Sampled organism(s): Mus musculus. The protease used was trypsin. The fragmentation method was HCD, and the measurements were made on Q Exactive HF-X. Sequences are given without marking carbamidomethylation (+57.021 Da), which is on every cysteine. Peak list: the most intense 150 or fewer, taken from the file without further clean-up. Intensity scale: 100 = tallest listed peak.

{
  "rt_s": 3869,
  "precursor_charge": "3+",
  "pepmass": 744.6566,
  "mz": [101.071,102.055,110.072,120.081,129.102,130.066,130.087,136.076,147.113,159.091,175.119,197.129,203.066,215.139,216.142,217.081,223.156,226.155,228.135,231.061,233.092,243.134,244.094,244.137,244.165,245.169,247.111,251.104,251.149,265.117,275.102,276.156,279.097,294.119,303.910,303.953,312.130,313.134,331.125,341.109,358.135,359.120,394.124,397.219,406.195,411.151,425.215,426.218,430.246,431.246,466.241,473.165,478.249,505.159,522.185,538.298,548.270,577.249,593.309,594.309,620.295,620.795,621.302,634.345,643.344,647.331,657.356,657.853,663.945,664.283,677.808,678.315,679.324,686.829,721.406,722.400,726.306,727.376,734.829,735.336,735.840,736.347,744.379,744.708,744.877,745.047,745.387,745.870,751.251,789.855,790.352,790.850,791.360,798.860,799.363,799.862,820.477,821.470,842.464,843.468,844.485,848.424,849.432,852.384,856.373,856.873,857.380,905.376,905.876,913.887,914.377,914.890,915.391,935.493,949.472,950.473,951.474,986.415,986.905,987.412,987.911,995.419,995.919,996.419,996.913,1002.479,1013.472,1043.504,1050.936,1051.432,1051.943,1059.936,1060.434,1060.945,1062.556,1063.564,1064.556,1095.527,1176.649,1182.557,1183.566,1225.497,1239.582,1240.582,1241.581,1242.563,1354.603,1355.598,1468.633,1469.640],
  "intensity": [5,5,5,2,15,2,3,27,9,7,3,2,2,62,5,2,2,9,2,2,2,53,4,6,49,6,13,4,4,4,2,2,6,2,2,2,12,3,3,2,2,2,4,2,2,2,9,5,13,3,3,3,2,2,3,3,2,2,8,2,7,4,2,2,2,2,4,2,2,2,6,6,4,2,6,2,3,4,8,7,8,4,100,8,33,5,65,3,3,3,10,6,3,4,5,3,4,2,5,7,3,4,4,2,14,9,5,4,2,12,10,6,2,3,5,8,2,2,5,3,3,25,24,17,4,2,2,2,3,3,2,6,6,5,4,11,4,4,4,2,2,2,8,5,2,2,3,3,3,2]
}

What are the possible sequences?
IEYDDQNDGSCDVKYWPK [99%]

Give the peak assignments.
{"147.113": "y1", "244.165": "y2", "430.246": "y3", "593.309": "y4", "721.406": "y5", "820.477": "y6", "935.493": "y7", "1095.527": "y8", "548.270": "y8^2+", "1182.557": "y9", "1239.582": "y10", "620.295": "y10^2+", "1354.603": "y11", "677.808": "y11^2+", "734.829": "y12^2+", "798.860": "y13^2+", "856.373": "y14^2+", "913.887": "y15^2+", "995.419": "y16^2+", "663.945": "y16^3+", "1059.936": "y17^2+", "243.134": "b2", "406.195": "b3", "129.102": "y1-H2O", "130.087": "y1-NH3", "226.155": "y2-H2O", "789.855": "y13-H2O^2+", "790.352": "y13-NH3^2+", "905.376": "y15-NH3^2+", "986.415": "y16-H2O^2+", "986.905": "y16-NH3^2+", "1050.936": "y17-H2O^2+", "215.139": "a2", "203.066": "internal DD-CO", "231.061": "internal DD", "244.094": "internal DQ", "251.104": "internal YD-CO", "279.097": "internal YD", "358.135": "internal DQN", "359.120": "internal DDQ", "394.124": "internal YDD", "473.165": "internal DDQN", "478.249": "internal KYW", "522.185": "internal YDDQ", "101.071": "Imm-Q", "102.055": "Imm-E", "136.076": "Imm-Y", "159.091": "Imm-W", "216.142": "a2 isotope", "244.137": "b2 isotope", "245.169": "y2 isotope", "431.246": "y3 isotope", "594.309": "y4 isotope", "620.795": "y10^2+ isotope", "621.302": "y10^2+ 2nd isotope", "664.283": "y16^3+ isotope", "678.315": "y11^2+ isotope", "735.336": "y12^2+ isotope", "735.840": "y12^2+ 2nd isotope", "736.347": "y12^2+ 3rd isotope", "790.850": "y13-NH3^2+ isotope", "799.363": "y13^2+ isotope", "799.862": "y13^2+ 2nd isotope", "856.873": "y14^2+ isotope", "857.380": "y14^2+ 2nd isotope", "905.876": "y15-NH3^2+ isotope", "987.412": "y16-NH3^2+ isotope", "987.911": "y16-NH3^2+ 2nd isotope", "995.919": "y16^2+ isotope", "996.419": "y16^2+ 2nd isotope", "996.913": "y16^2+ 3rd isotope", "1051.432": "y17-H2O^2+ isotope", "1060.434": "y17^2+ isotope", "1060.945": "y17^2+ 2nd isotope", "1183.566": "y9 isotope", "1240.582": "y10 isotope", "1241.581": "y10 2nd isotope", "1355.598": "y11 isotope"}